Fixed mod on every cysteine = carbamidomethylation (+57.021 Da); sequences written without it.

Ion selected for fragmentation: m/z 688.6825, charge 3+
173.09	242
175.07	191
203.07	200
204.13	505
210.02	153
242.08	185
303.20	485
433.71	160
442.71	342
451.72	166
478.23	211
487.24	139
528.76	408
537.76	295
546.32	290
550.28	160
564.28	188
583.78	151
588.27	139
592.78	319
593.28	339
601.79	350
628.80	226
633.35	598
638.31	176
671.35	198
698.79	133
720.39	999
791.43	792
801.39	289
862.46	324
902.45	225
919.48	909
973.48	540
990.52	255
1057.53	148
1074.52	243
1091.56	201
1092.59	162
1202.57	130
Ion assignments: 204.13 y2; 303.20 y3; 546.32 y6; 633.35 y7; 720.39 y8; 791.43 y9; 862.46 y10; 919.48 y11; 990.52 y12; 1091.56 y13; 203.07 b2; 588.27 b6; 801.39 b8; 451.72 b9++; 973.48 b10; 487.24 b10++; 1074.52 b11; 537.76 b11++; 1202.57 b13; 601.79 b13++; 242.08 b3-H2O; 442.71 b9-H2O++; 478.23 b10-H2O++; 528.76 b11-H2O++; 564.28 b12-H2O++; 592.78 b13-H2O++; 593.28 b13-NH3++; 628.80 b14-NH3++; 175.07 a2; 173.09 int AT
Top candidate: N[Deamidated]SGATRVNTATAGAASSGSVVGK
Match probability: 95%
PTMs: deamidation on N1; Calculated monoisotopic mass: 2063.0243 Da; Error: +0.7 ppm; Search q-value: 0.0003; From protein: Putative dihydrolipoamide acetyltransferase (C3747_222g97, A0A2V2VRW9); Neutral mass: 2063.026 Da; Residues whose order the peaks leave open: N1-S2, G3-R6, V7-N8, G18-V20, G22-K23

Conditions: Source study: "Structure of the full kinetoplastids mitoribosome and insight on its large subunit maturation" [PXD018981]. Species listed for the study: Leishmania tarentolae and Trypanosoma cruzi cruzi. Cleaved with trypsin. Analysis was carried out on Q Exactive.